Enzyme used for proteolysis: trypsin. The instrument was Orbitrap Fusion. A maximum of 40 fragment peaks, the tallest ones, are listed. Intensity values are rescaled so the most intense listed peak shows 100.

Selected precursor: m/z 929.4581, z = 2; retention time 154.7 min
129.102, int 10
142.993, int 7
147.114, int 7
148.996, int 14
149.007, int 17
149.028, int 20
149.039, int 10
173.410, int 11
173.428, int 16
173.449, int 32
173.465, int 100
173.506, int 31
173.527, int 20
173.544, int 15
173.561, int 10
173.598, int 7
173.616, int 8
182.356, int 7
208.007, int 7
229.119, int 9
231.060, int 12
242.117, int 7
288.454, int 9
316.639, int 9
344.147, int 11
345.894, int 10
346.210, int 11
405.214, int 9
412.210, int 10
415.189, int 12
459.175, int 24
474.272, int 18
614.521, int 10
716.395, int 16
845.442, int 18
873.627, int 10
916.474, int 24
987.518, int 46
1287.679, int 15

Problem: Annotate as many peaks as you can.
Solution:
147.114 → y1 +K
346.210 → y4 +GAA
474.272 → y6 +GA
716.395 → y8 +IE
845.442 → y9 +E
916.474 → y10 +A
987.518 → y11 +A
231.060 → b2 +DD
344.147 → b3 +I
459.175 → b4 +D
129.102 → y1-H2O

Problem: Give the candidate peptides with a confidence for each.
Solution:
1. DDIDLDALAAEIEGAGAAK	0.99

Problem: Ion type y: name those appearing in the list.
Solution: y1, y4, y6, y8, y9, y10 and y11.

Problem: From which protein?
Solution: Eukaryotic translation initiation factor 5B (EIF5B, O60841), residues 15 to 33.